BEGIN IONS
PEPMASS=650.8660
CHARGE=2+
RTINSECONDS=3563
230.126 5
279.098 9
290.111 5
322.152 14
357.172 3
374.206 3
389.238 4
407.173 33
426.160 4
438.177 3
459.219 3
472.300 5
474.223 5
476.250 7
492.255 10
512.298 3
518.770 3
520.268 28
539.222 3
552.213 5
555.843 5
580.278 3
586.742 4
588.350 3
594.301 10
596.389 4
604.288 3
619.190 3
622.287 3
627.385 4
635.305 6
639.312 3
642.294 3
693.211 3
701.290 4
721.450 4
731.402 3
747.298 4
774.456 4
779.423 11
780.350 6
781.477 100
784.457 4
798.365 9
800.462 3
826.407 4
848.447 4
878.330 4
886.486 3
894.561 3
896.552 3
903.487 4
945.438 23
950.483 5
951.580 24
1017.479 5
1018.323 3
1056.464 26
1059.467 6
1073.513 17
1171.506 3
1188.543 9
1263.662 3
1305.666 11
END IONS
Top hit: YWGIPLPIWR
Chance of being right: 90%
Elemental formula: C67H93N15O12
Precursor error: +3.6 ppm
Matched intensity: 34%
Source protein: Isoleucine--tRNA ligase (ileS, A0A1M5S454)
Explained peaks: 781.477 is y6, 894.561 is y7, 951.580 is y8, 407.173 is b3, 322.152 is a2
Further peaks fit a co-eluting peptide: IDQFYDMIEK (2+), giving 389.238 is y3, 635.305 is y5, 798.365 is y6, 945.438 is y7

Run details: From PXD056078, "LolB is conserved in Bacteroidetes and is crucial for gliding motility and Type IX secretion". The sample analysed here came from Flavobacterium johnsoniae. Outer membrane fractions of Flavobacterium johnsoniae wild type and lolA1 or lolB1 deletion strains grown in rich CYE medium were compared by label-free proteomics. The aim was to see which outer membrane proteins and lipoproteins, especially gliding and Type IX secretion components, depend on LolA1 and LolB1. Proteolytic enzyme: trypsin. What were the spectra measured on? timsTOF Pro.